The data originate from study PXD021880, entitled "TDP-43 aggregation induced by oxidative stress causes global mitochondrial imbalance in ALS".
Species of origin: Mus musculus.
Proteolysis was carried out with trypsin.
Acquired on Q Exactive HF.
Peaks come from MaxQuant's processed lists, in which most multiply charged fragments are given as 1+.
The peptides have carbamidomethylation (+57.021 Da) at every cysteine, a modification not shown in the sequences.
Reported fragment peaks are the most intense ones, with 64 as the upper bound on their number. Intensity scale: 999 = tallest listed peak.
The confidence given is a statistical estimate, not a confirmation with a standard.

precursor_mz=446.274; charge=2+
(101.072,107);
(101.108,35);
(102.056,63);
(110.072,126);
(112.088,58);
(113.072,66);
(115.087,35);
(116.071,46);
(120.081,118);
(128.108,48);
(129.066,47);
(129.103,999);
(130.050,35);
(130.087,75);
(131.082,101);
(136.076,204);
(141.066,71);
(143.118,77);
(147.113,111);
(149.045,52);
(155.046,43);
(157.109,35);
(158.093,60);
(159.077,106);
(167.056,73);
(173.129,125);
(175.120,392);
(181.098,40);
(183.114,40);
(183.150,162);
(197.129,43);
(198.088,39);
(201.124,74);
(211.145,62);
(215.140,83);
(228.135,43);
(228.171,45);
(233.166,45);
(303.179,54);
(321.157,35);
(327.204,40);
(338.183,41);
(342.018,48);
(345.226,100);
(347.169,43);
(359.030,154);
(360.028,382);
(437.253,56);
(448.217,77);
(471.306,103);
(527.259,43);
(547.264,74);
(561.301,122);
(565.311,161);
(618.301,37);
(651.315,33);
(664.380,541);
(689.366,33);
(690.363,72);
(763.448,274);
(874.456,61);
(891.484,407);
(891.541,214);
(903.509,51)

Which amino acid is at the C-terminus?
Arginine, written R.

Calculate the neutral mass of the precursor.
With 1.00728 as the proton mass, (m/z − 1.00728) × 2 = 890.533 Da.

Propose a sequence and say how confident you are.
KVVQVYR (99%)

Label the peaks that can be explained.
101.072: Q immonium, 101.108: a1, 112.088: R-NH3 immonium, 136.076: Y immonium, 157.109: y1-H2O, 158.093: y1-NH3, 175.120: y1, 211.145: b2-NH3, 228.171: b2, 321.157: y2-NH3, 327.204: VVQ internal, 338.183: y2, 437.253: y3, 565.311: y4, 664.380: y5, 763.448: y6, 891.541: precursor

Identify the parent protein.
Ral GTPase-activating protein subunit alpha-2 (Ralgapa2, A3KGS3), residues 425 to 431; number of other genes with the same peptide: 2.

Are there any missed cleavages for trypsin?
1: after K1.